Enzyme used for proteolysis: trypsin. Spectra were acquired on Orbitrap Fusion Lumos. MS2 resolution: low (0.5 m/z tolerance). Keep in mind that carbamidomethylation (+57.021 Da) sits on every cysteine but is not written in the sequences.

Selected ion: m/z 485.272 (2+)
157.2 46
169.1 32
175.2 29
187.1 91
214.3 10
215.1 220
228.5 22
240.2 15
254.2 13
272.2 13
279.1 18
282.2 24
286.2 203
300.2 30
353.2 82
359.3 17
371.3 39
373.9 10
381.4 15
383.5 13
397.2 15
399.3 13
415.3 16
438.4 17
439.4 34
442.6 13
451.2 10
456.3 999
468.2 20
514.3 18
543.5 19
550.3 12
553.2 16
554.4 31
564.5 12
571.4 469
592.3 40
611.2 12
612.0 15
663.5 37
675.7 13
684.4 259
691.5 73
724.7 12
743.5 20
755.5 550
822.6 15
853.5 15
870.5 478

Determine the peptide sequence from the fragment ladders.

From precursor m/z 485.272 and charge 2+, the neutral mass comes to 968.529 Da.

y series | from C-terminus | start H2O + H+ (19.018):
y1 175.2: +156.2 = R
y? 456.3: +281.1 = residues left unassigned
y? 571.4: +115.1 = D
y? 684.4: +113.0 = L/I
y? 755.5: +71.1 = A
y? 870.5: +115.0 = D
Step from the last y ion to MH+: 99.0 = V

From the N-terminus, the b series, with one proton (1.007) as its origin:
b2 215.1: +214.1 = possibly D + V, or L/I + T (order not shown)
b3 286.2: +71.1 = A

Putting the steps together: VDALD[281.1 Da]R. This is not a full sequence. L is written for L/I.

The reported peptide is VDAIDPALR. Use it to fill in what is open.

281.1 Da is PAL, whose residues add up to 281.174.
Peptide mass: 968.529 Da (calculated).

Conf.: 0.99
Peak assignments: 175.2 y1, 456.3 y4, 571.4 y5, 684.4 y6, 755.5 y7, 870.5 y8, 215.1 b2, 286.2 b3, 157.2 y1-H2O, 439.4 y4-NH3, 554.4 y5-NH3, 187.1 a2, 371.3 a4